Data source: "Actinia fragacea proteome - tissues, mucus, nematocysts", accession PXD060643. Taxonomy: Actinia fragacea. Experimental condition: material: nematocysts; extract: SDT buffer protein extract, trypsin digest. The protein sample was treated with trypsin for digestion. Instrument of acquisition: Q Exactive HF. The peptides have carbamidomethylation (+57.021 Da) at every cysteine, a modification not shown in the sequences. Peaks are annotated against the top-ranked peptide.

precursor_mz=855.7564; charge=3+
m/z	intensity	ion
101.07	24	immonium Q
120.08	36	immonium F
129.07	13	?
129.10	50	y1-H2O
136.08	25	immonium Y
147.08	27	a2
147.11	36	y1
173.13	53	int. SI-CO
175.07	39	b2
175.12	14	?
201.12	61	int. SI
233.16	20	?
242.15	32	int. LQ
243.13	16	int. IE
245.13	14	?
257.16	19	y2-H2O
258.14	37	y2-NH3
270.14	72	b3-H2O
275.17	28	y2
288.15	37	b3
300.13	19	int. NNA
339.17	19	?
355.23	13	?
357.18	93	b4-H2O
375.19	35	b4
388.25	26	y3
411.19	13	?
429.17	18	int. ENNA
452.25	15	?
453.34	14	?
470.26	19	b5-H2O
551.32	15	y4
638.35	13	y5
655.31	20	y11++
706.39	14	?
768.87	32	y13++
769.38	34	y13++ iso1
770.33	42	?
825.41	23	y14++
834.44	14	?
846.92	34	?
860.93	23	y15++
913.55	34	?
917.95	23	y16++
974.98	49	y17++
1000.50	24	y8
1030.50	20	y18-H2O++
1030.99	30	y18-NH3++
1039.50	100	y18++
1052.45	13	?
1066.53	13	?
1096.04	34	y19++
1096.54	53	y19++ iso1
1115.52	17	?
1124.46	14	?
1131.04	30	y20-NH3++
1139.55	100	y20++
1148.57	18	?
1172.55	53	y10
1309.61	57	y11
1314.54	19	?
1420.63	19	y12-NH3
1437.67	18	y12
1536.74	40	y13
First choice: SSISIENNAIVQHGDQFSSYLQK (99%)
Mods: none; Elemental formula: C111H173N31O39; Calculated mass: 2564.2507 Da; Bonds covered: 18 of 22; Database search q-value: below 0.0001; Source protein: Uncharacterized protein LOC116295668 (LOC116295668, A0A6P8HVQ5); Protein positions: 256-278; Measured neutral mass: 2564.247 Da